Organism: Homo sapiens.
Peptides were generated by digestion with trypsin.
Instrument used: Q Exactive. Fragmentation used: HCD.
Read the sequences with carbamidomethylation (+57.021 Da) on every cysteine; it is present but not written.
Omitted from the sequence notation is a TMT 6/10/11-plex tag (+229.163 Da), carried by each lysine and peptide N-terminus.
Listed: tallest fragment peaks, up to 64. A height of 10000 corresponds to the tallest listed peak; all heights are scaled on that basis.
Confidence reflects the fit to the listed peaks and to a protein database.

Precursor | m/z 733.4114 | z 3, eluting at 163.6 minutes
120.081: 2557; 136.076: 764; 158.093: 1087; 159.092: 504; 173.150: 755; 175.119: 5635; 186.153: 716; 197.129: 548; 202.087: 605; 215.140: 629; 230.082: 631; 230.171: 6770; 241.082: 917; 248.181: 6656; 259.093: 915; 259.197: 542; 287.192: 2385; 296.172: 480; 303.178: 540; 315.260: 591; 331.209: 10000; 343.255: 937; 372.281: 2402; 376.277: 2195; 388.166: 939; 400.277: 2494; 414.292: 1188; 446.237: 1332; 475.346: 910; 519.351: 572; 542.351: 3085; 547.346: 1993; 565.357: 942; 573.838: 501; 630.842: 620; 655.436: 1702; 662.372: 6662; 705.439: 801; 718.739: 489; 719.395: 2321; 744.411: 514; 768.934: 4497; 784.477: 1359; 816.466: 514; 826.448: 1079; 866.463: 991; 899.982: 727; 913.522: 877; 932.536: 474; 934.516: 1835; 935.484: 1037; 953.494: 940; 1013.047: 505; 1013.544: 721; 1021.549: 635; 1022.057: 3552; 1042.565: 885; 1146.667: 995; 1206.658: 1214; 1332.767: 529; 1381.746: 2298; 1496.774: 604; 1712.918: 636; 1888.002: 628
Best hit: GIFN(deam)GFSVTLKEDGVR (confident)
Chemical formula: C94[13C]8H162N22[15N]2O29
Precursor error: -1.1 ppm
Matched intensity: 59%
Bonds covered: 12 of 15
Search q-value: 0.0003
Protein match: Solute carrier family 25 member 3 (SLC25A3, Q00325)
Protein positions: 102-117
Precursor neutral mass: 2197.212 Da
Order not fixed by the main ion series: T9-L10, K11-E12, G14-V15
What each peak is:
331.209: y3
230.171: whole tag
662.372: b4
175.119: y1
768.934: y12++
120.081: Imm-F
400.277: b2
372.281: a2
287.192: b1
719.395: b5
547.346: b3
934.516: b13++
446.237: y4
158.093: y1-NH3
826.448: y13++
935.484: b7-H2O
1146.667: y8
866.463: b6
953.494: b7
899.982: y14++
215.140: int. TL
519.351: a3
197.129: int. TL-H2O
259.197: a1
1332.767: y10
573.838: y8++
932.536: y6